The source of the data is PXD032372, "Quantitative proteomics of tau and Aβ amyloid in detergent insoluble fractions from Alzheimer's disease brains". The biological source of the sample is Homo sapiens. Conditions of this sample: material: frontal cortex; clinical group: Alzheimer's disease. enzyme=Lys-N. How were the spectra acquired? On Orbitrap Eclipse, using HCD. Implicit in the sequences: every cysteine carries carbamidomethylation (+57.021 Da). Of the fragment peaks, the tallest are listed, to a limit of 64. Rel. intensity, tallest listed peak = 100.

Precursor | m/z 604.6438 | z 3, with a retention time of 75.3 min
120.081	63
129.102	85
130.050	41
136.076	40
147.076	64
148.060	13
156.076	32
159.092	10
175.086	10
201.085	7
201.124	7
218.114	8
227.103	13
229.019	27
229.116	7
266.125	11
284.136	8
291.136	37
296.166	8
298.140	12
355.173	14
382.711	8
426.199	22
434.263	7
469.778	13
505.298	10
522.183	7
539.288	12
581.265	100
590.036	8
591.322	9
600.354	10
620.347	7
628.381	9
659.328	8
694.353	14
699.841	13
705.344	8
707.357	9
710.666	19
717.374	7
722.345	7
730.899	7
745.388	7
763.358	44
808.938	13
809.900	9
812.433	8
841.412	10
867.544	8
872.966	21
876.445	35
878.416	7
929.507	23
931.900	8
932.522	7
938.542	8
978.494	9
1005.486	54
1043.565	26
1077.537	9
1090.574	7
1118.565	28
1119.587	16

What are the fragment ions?
y1 +H at 156.076 | y2 +Q at 284.136 | y3 +A at 355.173 | y5 +PE at 581.265 | y5++ at 291.136 | y6 +L at 694.353 | b7 at 763.358 | b8 +I at 876.445 | b9 +E at 1005.486 | b10 +L at 1118.565 | y2-H2O at 266.125 | a10 at 1090.574 | int. PEA at 298.140 | int. PEAQ at 426.199 | Imm-Y at 136.076

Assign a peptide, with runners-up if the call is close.
KIYGADDIELLPEAQH (near certain, 99%)

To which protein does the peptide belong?
C-1-tetrahydrofolate synthase, cytoplasmic (MTHFD1, P11586), residues 832 to 847.

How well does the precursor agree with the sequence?
Against the calculated m/z of 604.6440, the error is -0.3 ppm.